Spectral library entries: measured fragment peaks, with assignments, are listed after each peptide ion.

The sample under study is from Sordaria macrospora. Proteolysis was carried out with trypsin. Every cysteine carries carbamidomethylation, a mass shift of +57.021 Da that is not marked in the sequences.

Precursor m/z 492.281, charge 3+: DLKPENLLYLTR
120.081, 68
129.103, 107
133.061, 42
136.076, 150 (immonium Y)
157.134, 15
158.093, 15 (y1-NH3)
173.129, 71
175.119, 111 (y1)
183.114, 14
199.181, 22 (internal-LL-CO)
200.140, 27 (internal-NL-CO)
201.123, 105 (a2)
215.139, 17 (internal-LT)
227.102, 17 (internal-PE)
227.175, 17 (internal-LL)
228.135, 10 (internal-NL)
229.118, 22 (b2)
249.160, 76 (internal-LY-CO)
259.140, 72 (y2-NH3)
277.154, 49 (internal-LY)
341.145, 72 (internal-PEN)
372.223, 24 (y3-NH3)
376.274, 13
383.210, 10
389.251, 222 (y3)
392.273, 56
425.275, 22
426.234, 13
452.212, 13
454.229, 83 (internal-PENL)
469.240, 33 (internal-KPEN)
534.301, 14 (y4-H2O)
535.287, 35 (y4-NH3)
537.301, 33
538.362, 11
551.324, 118
552.314, 999 (y4)
565.298, 22 (b5-H2O)
567.314, 14 (internal-PENLL)
574.333, 20
582.326, 77
583.310, 47 (b5)
593.294, 12
595.395, 11
652.426, 13
665.402, 301 (y5)
679.339, 14 (b6-H2O)
680.325, 76 (b6-NH3)
682.335, 13
686.480, 25
695.398, 22
697.351, 307 (b6)
701.362, 31
756.490, 11
770.454, 10
782.442, 13 (a7)
783.538, 56
792.421, 35 (b7-H2O)
793.413, 46 (b7-NH3)
799.479, 28
810.433, 238 (b7)
870.507, 14
884.495, 24
923.512, 22 (b8)
ID confidence: near certain, 99%